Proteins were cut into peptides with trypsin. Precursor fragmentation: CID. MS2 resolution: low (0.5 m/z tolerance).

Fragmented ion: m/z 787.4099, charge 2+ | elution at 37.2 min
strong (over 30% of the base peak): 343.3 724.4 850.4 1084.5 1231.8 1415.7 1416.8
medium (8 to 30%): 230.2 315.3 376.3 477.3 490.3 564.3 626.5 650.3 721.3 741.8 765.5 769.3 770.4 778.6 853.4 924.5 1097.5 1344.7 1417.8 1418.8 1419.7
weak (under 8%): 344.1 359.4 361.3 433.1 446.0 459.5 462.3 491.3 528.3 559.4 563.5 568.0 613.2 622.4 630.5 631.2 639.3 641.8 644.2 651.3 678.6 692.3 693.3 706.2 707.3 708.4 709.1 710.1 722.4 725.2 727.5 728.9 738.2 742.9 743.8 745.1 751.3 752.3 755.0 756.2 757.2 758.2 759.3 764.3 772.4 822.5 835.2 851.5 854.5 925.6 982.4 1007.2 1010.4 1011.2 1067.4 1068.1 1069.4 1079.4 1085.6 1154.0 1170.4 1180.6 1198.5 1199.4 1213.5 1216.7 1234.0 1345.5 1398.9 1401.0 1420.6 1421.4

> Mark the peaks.
376.3 [y1+], 477.3 [y2+], 564.3 [y3+], 724.4 [y4+], 853.4 [y5+], 924.5 [y6+], 1084.5 [y7+], 1231.8 [y8+], 343.3 [b1+], 490.3 [b2+], 650.3 [b3+], 721.3 [b4+], 850.4 [b5+], 1010.4 [b6+], 1097.5 [b7+], 1198.5 [b8+], 707.3 [y4-NH3+], 1067.4 [y7-NH3+], 1180.6 [b8-H2O+], 315.3 [a1+], 462.3 [a2+], 622.4 [a3+], 822.5 [a5+], 778.6 [precursor-H2O++], 491.3 [b2+ 13C], 651.3 [b3+ 13C], 722.4 [b4+ 13C], 851.5 [b5+ 13C], 854.5 [y5+ 13C], 925.6 [y6+ 13C], 1085.6 [y7+ 13C], 1199.4 [b8+ 13C]

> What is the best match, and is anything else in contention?
[+229.1629]-IFC[+57.0215]AEC[+57.0215]STK[+229.1629] (prob. 0.99)

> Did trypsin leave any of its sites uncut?
No missed cleavages.